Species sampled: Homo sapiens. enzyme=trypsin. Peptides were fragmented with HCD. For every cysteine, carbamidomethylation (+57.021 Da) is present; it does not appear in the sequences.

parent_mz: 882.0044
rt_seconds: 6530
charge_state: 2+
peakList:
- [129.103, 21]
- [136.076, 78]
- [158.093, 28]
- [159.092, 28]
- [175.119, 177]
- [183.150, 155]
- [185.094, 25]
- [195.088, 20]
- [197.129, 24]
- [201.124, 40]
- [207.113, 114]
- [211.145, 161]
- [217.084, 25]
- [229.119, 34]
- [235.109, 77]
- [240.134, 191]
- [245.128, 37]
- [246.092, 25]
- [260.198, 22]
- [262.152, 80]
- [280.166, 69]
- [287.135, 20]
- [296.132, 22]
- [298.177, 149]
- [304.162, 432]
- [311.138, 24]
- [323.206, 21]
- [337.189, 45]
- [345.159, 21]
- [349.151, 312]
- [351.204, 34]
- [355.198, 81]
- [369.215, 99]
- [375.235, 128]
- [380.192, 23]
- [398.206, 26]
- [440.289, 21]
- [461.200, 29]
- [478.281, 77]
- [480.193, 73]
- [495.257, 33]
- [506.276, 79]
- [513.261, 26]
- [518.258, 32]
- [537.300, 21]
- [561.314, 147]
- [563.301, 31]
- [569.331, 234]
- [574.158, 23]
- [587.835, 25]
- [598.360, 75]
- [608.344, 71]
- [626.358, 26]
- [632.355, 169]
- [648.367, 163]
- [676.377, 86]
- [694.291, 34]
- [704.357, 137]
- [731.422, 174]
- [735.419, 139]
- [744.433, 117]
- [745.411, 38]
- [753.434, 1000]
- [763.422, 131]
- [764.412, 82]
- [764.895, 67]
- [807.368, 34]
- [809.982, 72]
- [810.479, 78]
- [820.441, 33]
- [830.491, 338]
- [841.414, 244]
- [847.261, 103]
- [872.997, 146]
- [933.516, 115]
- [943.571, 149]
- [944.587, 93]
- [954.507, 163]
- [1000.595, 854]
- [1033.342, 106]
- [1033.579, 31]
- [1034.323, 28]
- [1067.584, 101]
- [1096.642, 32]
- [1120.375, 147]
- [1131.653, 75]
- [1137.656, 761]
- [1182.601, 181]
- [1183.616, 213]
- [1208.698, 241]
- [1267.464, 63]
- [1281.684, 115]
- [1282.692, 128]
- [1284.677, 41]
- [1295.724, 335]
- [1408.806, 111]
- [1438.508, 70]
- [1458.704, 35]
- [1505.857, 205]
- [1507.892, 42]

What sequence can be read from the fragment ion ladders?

The precursor at m/z 882.0044 with charge 2+ has a neutral mass of 1761.994 Da.

y ladder from the C-terminus, baseline water + proton = 19.018:
y1 175.119: +156.101 = R
y2 262.152: +87.033 = S
y3 375.235: +113.083 = L/I
y4 561.314: +186.079 = W
y5 632.355: +71.041 = A
y6 731.422: +99.067 = V
y7 830.491: +99.069 = V
y8 943.571: +113.080 = L/I
y9 1000.595: +57.024 = G
y10 1137.656: +137.061 = H
y11 1208.698: +71.042 = A
y12 1295.724: +87.026 = S
y13 1408.806: +113.082 = L/I
y14 1505.857: +97.051 = P
Taking the last y ion from MH+ leaves 257.14 = a gap, perhaps E + K, or R + T

The b-ion series, read from the N-terminus, with a start of 1.007 (one proton):
b? 355.198: +354.191 = an unread stretch
b? 626.358: +271.160 = an unread stretch
b? 820.441: +194.083 = a gap, perhaps G + H
b? 933.516: +113.075 = L/I
b? 1131.653: +198.137 = perhaps V + V

Together the steps give [257.14 Da]PLSAHGLVVAWLSR, with each open stretch written as its mass. Mass does not tell L from I, so L stands for either.

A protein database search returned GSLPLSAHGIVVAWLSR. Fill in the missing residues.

- GSL: calculated 257.138, observed 257.14
The whole peptide comes to 1761.989 Da, against 1761.994 measured.

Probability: 0.99
Identified fragments:
- 158.093: y1-NH3
- 159.092: imm W
- 175.119: y1
- 183.150: internal LP-CO
- 195.088: internal HG
- 201.124: internal SL
- 211.145: internal LP
- 240.134: b3-H2O
- 245.128: y2-NH3
- 262.152: y2
- 280.166: internal SLP-H2O
- 298.177: internal SLP
- 337.189: b4-H2O
- 355.198: b4
- 369.215: internal PLSA
- 375.235: y3
- 506.276: internal PLSAH
- 537.300: b6-H2O
- 561.314: y4
- 569.331: y10++
- 598.360: a7
- 608.344: b7-H2O
- 626.358: b7
- 632.355: y5
- 648.367: y12++
- 731.422: y6
- 744.433: y14-H2O++
- 753.434: y14++
- 809.982: y15++
- 810.479: y15++ isotope
- 820.441: b9
- 830.491: y7
- 872.997: prec-H2O++
- 933.516: b10
- 943.571: y8
- 1000.595: y9
- 1131.653: b12
- 1137.656: y10
- 1208.698: y11
- 1295.724: y12
- 1408.806: y13
- 1505.857: y14